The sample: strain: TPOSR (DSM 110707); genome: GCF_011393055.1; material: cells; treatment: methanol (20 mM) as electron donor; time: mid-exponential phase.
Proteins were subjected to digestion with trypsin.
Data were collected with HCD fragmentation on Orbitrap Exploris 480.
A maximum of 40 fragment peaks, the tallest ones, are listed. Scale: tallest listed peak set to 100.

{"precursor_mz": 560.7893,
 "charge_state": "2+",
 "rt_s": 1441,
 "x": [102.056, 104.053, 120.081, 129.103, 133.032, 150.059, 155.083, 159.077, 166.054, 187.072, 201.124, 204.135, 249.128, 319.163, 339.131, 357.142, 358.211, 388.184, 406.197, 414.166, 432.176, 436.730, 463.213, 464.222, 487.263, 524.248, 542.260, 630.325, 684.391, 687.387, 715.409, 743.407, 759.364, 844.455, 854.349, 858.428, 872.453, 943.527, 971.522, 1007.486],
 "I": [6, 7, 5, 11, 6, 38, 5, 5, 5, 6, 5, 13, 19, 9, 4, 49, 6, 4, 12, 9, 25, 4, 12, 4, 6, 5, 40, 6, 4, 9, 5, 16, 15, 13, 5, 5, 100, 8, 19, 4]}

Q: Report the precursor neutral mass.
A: It comes to 1119.564 Da, via (m/z − 1.00728) × 2.

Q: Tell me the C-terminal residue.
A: M (methionine).

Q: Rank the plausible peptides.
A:
  LSGRDTLEVM 99%

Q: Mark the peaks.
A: 102.056 = E immonium | 104.053 = M immonium | 150.059 = y1 | 201.124 = b2 | 249.128 = y2 | 436.730 = b8++ | 630.325 = b6 | 715.409 = a7 | 743.407 = b7 | 844.455 = a8 | 872.453 = b8 | 943.527 = a9 | 971.522 = b9 | 1007.486 = y9